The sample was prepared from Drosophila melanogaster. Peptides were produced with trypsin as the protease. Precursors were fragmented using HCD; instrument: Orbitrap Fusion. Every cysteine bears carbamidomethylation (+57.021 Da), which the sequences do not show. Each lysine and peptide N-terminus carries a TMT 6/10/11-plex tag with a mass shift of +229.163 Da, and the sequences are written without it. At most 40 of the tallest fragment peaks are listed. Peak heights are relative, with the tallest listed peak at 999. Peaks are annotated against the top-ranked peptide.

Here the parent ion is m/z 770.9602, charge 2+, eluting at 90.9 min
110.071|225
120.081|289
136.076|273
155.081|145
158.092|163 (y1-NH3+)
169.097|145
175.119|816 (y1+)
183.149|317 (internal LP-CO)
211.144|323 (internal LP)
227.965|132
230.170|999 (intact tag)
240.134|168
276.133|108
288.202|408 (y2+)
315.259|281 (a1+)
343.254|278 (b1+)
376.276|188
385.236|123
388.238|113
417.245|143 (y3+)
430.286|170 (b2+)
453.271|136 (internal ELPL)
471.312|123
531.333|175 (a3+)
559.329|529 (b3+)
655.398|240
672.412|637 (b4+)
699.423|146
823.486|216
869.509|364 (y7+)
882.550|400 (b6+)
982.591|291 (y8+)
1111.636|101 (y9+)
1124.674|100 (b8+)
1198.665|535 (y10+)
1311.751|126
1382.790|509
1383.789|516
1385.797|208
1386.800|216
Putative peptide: ISELPLIEELR (confidence 0.99)
Formula: C67[13C]4H122N15[15N]O21
Taxon: Drosophila melanogaster
Precursor neutral mass: 1539.906 Da
Stretches of unproven order: P5-L6, I7-E8